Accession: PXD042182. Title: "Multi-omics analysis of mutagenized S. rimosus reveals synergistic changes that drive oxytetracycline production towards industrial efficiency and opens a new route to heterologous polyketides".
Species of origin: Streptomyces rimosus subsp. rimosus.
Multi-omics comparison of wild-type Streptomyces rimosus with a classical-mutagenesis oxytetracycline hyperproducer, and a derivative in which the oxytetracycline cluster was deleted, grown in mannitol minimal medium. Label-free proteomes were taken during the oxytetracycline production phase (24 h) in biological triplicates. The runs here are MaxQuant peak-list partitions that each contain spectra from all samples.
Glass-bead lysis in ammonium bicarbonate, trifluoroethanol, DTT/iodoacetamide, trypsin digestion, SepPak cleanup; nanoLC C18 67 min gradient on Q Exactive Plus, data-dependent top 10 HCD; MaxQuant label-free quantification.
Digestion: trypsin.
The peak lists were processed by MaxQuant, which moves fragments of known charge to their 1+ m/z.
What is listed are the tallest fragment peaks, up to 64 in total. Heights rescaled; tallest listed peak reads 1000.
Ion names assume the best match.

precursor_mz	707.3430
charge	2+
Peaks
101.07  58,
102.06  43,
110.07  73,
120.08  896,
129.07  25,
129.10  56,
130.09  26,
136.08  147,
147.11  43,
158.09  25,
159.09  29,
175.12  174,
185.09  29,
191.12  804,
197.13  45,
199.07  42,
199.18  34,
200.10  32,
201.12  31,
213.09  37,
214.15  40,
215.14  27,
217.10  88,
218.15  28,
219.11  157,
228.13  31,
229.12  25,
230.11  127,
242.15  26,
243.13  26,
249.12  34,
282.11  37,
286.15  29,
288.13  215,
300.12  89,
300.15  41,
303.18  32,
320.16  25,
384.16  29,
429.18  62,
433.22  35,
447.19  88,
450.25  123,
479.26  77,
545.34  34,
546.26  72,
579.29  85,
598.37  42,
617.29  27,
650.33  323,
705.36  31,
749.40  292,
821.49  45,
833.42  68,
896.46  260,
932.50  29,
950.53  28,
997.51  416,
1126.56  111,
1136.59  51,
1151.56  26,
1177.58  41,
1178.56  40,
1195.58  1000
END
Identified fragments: y1 +R (175.12) | y10 (1126.56) | b2 +TW (288.13) | y1-NH3 (158.09) | y7-H2O (833.42) | int. AGL (242.15) | int. FAT (320.16) | E immonium (102.06) | F immonium (120.08) | W immonium (159.09)
Top candidate: TWFAGLFATEDR
Probability: 60%
Alternatives: something unlisted (confidence 40%)
Observed mass: 1412.671 Da